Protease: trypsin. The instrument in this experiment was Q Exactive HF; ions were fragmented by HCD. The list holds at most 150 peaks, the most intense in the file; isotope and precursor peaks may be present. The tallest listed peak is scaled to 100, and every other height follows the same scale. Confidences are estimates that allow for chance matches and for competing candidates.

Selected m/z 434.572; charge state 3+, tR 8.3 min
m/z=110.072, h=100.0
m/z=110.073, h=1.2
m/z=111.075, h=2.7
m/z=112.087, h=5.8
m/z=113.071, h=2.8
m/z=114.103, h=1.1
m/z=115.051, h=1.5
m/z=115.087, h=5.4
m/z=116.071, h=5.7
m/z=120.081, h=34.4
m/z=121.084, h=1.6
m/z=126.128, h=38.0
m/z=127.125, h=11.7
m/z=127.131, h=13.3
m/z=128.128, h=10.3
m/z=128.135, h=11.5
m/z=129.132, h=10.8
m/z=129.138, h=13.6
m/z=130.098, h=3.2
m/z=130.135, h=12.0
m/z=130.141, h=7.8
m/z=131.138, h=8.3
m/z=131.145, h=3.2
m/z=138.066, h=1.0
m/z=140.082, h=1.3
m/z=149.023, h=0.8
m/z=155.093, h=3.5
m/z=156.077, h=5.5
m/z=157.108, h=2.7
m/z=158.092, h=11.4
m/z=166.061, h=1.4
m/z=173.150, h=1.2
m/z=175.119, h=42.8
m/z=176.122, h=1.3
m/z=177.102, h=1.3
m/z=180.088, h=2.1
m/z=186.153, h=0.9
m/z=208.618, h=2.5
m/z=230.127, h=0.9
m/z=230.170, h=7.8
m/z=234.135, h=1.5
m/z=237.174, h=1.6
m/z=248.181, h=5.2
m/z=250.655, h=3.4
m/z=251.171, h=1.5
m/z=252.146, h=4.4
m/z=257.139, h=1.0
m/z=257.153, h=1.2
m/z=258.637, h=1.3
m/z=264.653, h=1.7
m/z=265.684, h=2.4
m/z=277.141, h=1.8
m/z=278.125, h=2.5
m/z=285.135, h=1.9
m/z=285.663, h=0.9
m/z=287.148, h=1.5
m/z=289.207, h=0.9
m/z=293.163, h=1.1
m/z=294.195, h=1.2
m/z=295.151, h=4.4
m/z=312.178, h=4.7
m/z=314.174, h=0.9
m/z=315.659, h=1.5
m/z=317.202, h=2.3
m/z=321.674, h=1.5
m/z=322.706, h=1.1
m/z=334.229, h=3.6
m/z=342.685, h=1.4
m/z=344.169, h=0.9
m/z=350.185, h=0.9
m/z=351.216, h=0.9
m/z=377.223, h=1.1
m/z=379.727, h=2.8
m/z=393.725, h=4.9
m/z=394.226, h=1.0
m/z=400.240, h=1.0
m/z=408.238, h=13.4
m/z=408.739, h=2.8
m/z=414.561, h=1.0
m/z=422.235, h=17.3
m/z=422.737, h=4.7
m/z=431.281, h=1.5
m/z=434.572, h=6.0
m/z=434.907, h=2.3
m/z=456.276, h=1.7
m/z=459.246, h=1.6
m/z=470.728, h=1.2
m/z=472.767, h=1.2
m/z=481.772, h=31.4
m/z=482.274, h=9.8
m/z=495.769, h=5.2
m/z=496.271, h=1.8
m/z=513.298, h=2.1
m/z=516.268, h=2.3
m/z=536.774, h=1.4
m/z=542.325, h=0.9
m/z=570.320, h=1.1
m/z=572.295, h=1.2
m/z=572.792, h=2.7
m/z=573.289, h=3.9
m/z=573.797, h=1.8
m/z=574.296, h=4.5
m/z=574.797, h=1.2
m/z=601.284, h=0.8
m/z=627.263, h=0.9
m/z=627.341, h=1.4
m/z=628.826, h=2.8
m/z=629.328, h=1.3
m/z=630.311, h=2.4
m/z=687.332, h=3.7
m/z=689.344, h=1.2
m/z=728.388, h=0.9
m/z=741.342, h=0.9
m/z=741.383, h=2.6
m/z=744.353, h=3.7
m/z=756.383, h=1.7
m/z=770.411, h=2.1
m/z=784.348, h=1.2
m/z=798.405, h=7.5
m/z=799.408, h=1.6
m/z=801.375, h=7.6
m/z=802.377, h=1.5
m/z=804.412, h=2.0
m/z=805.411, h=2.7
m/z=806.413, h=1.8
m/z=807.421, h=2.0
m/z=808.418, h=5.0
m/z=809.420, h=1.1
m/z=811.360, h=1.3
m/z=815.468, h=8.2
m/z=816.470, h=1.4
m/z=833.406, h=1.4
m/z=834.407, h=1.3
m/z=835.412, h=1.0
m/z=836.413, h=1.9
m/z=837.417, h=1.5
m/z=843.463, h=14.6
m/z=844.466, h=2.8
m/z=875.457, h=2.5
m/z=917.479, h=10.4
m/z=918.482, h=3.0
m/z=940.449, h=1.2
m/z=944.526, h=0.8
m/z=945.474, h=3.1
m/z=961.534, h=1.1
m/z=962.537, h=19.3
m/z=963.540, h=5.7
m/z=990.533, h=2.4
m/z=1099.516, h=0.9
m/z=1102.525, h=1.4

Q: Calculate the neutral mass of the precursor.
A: First m/z − 1.00728, then × 3: 1300.694 Da.

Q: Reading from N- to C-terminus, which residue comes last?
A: Arginine, written R.

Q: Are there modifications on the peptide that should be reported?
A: Yes, it bears a TMT 6/10/11-plex tag on the N-terminus and dimethylation on R2.

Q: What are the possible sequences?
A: [TMT6plex]-SR[Dimethyl]GGGGGGFHR, probable, 90%

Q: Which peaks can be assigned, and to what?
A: immonium H (110.072), y1 (175.119), reporter ion (126.128), immonium F (120.081), a9 (962.537), b8^2 (422.235), b8 (843.463), reporter ion (129.138), reporter ion (127.131), reporter ion (130.135), reporter ion (127.125), reporter ion (128.135), y1-NH3 (158.092), reporter ion (129.132), reporter ion (128.128), reporter ion (131.138), a8 (815.468), reporter ion (130.141), tag ion (230.170), y9 (801.375), prec^3 (434.572), immonium R-NH3 (112.087), a9 M+1 (963.540), b9^2 (495.769), b7^2 (393.725), y2 (312.178), b8^2 M+1 (422.737), y2-NH3 (295.151), y5 (573.289), y8 (744.353), y7 (687.332), reporter ion (131.145), b8 M+1 (844.466), immonium H M+1 (111.075), y1-H2O (157.108), b9 (990.533), y6 (630.311), b1 (317.202), y4 (516.268), prec^3 M+1 (434.907), internal FH (285.135), b9^2 M+1 (496.271), immonium F M+1 (121.084), y3 (459.246), y9 M+1 (802.377), y5^2 (287.148), y6^2 (315.659), internal GG (115.051), b2^2 (251.171), a8 M+1 (816.470), y1 M+1 (176.122), y4^2 (258.637), y9-NH3 (784.348), b7^2 M+1 (394.226), internal FH-CO (257.139), a1 (289.207), y3^2 (230.127), y7^2 (344.169)

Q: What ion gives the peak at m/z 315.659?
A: It is y6^2 at m/z 315.659: the last 6 residues (GGGFHR), charge 2+.

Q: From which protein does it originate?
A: Splicing factor, proline- and glutamine-rich (SFPQ, P23246), residues 8 to 18.

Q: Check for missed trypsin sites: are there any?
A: The peptide contains none.